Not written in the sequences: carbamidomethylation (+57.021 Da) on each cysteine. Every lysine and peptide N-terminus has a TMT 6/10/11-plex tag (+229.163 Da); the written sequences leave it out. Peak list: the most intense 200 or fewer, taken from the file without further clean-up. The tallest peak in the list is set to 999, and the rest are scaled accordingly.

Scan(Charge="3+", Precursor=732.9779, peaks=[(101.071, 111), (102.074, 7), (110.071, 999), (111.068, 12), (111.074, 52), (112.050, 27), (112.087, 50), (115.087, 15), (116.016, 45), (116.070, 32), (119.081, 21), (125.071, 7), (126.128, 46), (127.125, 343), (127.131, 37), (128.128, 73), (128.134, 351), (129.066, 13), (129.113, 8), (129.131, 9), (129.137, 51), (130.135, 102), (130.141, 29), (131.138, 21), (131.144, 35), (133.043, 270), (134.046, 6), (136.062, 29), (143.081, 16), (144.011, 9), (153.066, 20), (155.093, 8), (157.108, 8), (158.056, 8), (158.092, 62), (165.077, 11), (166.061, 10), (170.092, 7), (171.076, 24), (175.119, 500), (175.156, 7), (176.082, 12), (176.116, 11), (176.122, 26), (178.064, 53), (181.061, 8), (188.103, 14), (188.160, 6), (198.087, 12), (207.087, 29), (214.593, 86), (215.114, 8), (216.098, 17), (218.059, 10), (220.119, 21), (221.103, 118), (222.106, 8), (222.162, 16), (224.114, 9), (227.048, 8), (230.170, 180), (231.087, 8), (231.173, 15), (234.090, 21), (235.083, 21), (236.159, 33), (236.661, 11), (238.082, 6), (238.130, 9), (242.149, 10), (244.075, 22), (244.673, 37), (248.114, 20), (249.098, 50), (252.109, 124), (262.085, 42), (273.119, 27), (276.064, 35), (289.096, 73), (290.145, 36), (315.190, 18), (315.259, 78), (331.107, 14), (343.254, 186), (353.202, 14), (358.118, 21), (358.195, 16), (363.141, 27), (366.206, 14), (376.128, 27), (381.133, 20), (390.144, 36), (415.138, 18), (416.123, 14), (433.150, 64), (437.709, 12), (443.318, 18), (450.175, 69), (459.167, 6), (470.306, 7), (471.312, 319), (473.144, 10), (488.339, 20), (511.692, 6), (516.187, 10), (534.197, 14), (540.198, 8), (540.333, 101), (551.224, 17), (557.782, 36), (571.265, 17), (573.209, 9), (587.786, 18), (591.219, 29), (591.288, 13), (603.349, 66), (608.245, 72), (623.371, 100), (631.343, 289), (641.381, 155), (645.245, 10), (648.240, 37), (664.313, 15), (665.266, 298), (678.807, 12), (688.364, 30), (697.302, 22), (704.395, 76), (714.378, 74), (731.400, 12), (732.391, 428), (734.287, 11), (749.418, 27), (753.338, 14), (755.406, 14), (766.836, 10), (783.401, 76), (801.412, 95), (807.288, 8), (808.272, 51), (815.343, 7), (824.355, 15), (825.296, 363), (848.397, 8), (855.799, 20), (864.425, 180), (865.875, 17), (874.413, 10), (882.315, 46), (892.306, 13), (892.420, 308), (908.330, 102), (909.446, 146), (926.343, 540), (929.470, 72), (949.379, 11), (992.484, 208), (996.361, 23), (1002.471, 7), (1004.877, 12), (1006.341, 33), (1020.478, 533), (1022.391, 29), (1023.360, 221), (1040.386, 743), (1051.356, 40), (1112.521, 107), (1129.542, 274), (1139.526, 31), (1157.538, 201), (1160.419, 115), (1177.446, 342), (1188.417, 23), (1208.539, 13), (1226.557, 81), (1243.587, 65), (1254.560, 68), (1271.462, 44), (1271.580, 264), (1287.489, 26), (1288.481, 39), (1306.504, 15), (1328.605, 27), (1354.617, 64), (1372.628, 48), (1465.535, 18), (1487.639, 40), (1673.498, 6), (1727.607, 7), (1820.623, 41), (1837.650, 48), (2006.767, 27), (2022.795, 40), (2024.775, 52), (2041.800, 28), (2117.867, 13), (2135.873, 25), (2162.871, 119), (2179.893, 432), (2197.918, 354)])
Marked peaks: 101.071 -> immonium Q, 102.074 -> immonium Q M+1, 110.071 -> immonium H, 111.074 -> immonium H M+1, 112.087 -> immonium R-NH3, 126.128 -> reporter, 127.125 -> reporter, 127.131 -> reporter, 128.128 -> reporter, 128.134 -> reporter, 129.113 -> immonium R, 129.131 -> reporter, 129.137 -> reporter, 130.135 -> reporter, 130.141 -> reporter, 131.138 -> reporter, 131.144 -> reporter, 133.043 -> immonium C(cam), 134.046 -> immonium C(cam) M+1, 157.108 -> y1-H2O, 158.092 -> y1-NH3, 175.119 -> y1, 188.103 -> internal NT-CO, 198.087 -> internal NT-H2O, 216.098 -> internal NT, 218.059 -> internal CG, 224.114 -> internal HN-CO, 230.170 -> intact tag, 231.173 -> intact tag M+1, 234.090 -> internal CT-CO, 244.075 -> internal CT-H2O, 252.109 -> internal HN, 262.085 -> internal CT, 273.119 -> y2-NH3, 276.064 -> internal CD, 289.096 -> internal QC, 290.145 -> y2, 315.259 -> a1, 343.254 -> b1, 358.118 -> internal NTC-H2O, 376.128 -> internal NTC, 390.144 -> internal QCT, 433.150 -> y3-NH3, 443.318 -> a2, 450.175 -> y3, 471.312 -> b2, 511.692 -> y9-H2O++, 534.197 -> y4-NH3, 540.198 -> internal CQHN, 551.224 -> y4, 591.219 -> y5-NH3, 603.349 -> a3, 608.245 -> y5, 631.343 -> b3, 648.240 -> y6-NH3, 665.266 -> y6, 714.378 -> b4-H2O, 766.836 -> b10++, 807.288 -> y7-H2O, 808.272 -> y7-NH3, 815.343 -> b12-NH3++, 825.296 -> y7, 864.425 -> a5, 874.413 -> b5-H2O, 892.420 -> b5, 908.330 -> y8-H2O, 926.343 -> y8, 992.484 -> a6, 1002.471 -> b6-H2O, 1020.478 -> b6, 1023.360 -> y9-NH3, 1040.386 -> y9, 1129.542 -> a7, 1139.526 -> b7-H2O, 1157.538 -> b7, 1160.419 -> y10-NH3, 1177.446 -> y10, 1243.587 -> a8, 1254.560 -> b8-NH3, 1271.580 -> b8, 1287.489 -> y11-H2O, 1288.481 -> y11-NH3, 1354.617 -> b9-H2O, 1372.628 -> b9, 1465.535 -> y12, 1837.650 -> y15-NH3, 2022.795 -> b15
Matches: {"LQCTCQHNTCGGTCDR": "99%"}
Elemental formula: C80[13C]4H138N29[15N]O31S4 | Precursor mass error: -0.6 ppm | Cleavages seen: 15 of 15 | Protein match: Laminin subunit alpha-5 (LAMA5, O15230) | Species: Homo sapiens | Order not shown by the fragments: none

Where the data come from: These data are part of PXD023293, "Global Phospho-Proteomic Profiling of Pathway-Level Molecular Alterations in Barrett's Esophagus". The sample is from Homo sapiens. Sample details: material: esophageal biopsy; multiplexed: Barrett's esophagus, paired adjacent normal and non-Barrett's control biopsies. The peptides result from digestion with trypsin. Data were collected on Q Exactive HF-X. Where isotope peaks gave a fragment's charge, it was converted to its singly charged m/z.